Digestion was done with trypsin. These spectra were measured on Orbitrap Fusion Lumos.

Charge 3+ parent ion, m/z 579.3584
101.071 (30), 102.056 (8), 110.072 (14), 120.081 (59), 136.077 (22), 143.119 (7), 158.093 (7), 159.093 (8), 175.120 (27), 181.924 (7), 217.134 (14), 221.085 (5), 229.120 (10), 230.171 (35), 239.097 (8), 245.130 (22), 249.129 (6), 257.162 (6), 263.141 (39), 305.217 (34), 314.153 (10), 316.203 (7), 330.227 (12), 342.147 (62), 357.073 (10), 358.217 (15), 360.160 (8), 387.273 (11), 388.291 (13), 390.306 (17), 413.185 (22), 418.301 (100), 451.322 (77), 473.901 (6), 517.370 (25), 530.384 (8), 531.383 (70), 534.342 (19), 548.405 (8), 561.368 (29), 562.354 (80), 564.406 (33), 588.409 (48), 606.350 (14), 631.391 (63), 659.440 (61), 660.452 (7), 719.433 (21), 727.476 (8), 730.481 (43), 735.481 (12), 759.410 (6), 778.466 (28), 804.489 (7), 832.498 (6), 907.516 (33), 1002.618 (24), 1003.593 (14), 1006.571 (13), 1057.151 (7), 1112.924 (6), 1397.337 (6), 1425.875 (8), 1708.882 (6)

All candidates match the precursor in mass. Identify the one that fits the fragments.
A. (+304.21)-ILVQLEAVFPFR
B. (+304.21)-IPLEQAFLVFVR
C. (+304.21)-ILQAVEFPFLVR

Best fit: C
Matched b and y ion counts: 3 for A, 2 for B and 12 for C.

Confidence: good
Marked peaks: 101.071 (imm. Q); 102.056 (imm. E); 120.081 (imm. F); 158.093 (y1-NH3+); 175.120 (y1+); 257.162 (y2-NH3+); 305.217 (cleaved tag); 316.203 (y5++); 358.217 (PFL internal); 387.273 (y3+); 390.306 (a1+); 418.301 (b1+); 531.383 (b2+); 534.342 (y4+); 631.391 (y5+); 659.440 (b3+); 730.481 (b4+); 778.466 (y6+); 907.516 (y7+); 1006.571 (y8+)